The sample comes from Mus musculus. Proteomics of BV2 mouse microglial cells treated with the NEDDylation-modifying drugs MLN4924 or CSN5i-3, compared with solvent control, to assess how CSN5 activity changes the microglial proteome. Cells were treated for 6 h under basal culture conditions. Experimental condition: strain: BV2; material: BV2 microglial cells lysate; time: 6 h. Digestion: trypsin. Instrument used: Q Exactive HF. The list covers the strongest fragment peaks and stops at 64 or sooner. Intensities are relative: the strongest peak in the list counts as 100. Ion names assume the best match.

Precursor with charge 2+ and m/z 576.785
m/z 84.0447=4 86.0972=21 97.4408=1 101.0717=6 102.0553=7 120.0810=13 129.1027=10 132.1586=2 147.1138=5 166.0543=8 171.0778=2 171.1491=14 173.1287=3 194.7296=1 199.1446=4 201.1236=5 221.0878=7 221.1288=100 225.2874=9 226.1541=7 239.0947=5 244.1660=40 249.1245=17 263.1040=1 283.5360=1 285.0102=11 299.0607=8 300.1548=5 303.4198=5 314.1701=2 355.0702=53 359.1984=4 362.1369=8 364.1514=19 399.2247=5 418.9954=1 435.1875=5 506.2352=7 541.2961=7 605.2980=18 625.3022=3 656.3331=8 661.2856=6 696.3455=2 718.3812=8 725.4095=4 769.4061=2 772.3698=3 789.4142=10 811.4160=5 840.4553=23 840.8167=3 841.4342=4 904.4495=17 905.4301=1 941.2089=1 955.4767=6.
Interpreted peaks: y1 +K at 147.1138, y2 +P at 244.1660, y3 +D at 359.1984, y4 +M(+15.99) at 506.2352, y5 +V at 605.2980, y6 +I at 718.3812, y7 +A at 789.4142, y8 +D at 904.4495, b2 +TF at 249.1245, b3 +D at 364.1514, b4 +A at 435.1875, y1-H2O at 129.1027, y2-H2O at 226.1541, y5-CH4SO at 541.2961, a2 at 221.1288, internal-FD at 263.1040, internal-DAI at 300.1548, internal-VM(+15.99)D at 362.1369, internal-DAIV at 399.2247, imm L/I at 86.0972, imm F at 120.0810
ID: TFDAIVM(+15.99)DPK
Probability correct: 99%
Calculated monoisotopic mass: 1151.5533 Da
Cleavages seen: 8 of 9
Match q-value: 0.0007
Source protein: Protein disulfide-isomerase A4 (Pdia4, P08003)
Precursor neutral mass: 1151.555 Da
Order not shown by the fragments: T1-F2